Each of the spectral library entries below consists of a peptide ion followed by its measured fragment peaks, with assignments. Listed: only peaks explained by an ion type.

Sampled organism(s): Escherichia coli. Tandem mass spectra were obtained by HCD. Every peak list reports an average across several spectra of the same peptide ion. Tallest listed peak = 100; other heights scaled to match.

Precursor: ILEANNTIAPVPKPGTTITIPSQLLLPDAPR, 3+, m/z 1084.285
1206.681 100 (y11)
555.285 35 (y5)
343.208 31 (y3)
1058.110 25 (y20^2)
199.180 21 (a2)
1226.667 19 (b24-18^2)
668.376 17 (y6)
227.175 16 (b2)
1191.698 15 (y23^2)
313.149 11 (int. PSQ)
1156.163 11 (y22^2)
894.536 9 (y8)
1420.798 9 (y13)
356.217 8 (b3)
1248.716 8 (y24^2 isotope)
1109.630 8 (y10)
175.119 8 (y1)
272.172 7 (y2)
739.362 5 (b7-17)
603.844 5 (y11^2)
852.448 4 (b8-17)
655.346 4 (b6)
1248.229 4 (y24^2)
1319.755 4 (y12)
1890.053 4 (y18)
756.394 4 (b7)
1355.794 3 (y26^2)
1298.753 3 (y25^2)
738.379 3 (b7-18)
1533.906 3 (y14)
923.485 3 (b9-17)
243.133 3 (int. LE)
How sure: 99%